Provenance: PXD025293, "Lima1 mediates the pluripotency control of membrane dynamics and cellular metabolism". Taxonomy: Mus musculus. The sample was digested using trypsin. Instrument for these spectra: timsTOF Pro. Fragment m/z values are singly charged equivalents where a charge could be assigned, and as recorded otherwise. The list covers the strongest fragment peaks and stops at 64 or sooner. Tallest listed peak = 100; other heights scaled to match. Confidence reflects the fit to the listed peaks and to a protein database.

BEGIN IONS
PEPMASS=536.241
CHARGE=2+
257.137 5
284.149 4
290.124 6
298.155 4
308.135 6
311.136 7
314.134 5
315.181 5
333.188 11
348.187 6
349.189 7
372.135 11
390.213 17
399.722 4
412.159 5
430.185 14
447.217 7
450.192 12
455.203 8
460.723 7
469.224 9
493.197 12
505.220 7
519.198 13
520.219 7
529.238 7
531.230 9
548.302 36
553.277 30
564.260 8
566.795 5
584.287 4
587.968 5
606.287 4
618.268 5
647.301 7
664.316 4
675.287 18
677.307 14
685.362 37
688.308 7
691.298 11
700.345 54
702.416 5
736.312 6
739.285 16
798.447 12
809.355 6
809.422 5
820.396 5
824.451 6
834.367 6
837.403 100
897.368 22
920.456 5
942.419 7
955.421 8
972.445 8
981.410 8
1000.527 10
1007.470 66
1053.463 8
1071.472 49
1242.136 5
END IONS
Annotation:
b3-CH4SO: 308.14
y2-H2O: 315.18
y2: 333.19
b3: 372.14
y3: 390.21
b4-CH4SO: 455.20
int HFYG: 505.22
b4: 519.20
y4: 553.28
b5-CH4SO: 618.27
b6-CH4SO: 675.29
y5: 700.35
b6: 739.29
y6: 837.40
prec: 1071.47
Best candidate: SM(+15.99)HFYGWK (99%)
Formula: C51H66N12O12S; Calculated mass: 1070.4644 Da; Intensity explained: 42%; Neutral mass: 1070.467 Da; Specificity: one end was not made by the enzyme; Stretches of unproven order: S1-M2, W7-K8